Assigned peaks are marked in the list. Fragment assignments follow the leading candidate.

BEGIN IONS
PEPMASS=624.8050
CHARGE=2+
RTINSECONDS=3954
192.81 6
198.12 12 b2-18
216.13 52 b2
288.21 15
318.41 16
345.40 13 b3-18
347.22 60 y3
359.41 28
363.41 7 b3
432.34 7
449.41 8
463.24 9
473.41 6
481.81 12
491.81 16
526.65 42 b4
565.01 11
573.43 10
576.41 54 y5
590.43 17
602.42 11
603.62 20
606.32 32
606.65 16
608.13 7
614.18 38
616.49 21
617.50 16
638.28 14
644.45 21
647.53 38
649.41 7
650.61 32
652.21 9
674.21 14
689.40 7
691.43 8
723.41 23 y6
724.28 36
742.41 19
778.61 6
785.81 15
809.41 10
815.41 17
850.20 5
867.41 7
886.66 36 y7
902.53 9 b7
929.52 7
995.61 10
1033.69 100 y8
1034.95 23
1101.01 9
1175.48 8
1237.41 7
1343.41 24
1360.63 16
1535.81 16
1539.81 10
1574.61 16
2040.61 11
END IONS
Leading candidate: SKFYFNDLSK
How sure: 0.99
Not ruled out: none
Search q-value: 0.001 | Source protein: Sulfite reductase, dissimilatory-type, subunit delta (dsrD, A0A975GFV2) | Location: 22-31 | Taxon: Desulfonema limicola | Order not fixed by the main ion series: S1-K2, N6-D7, L8-K10

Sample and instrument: Sample origin: Desulfonema limicola str. Jadebusen. The digesting enzyme was trypsin. MS/MS acquired on Bruker Daltonics amaZon series. Fragment tolerance: 0.5 m/z.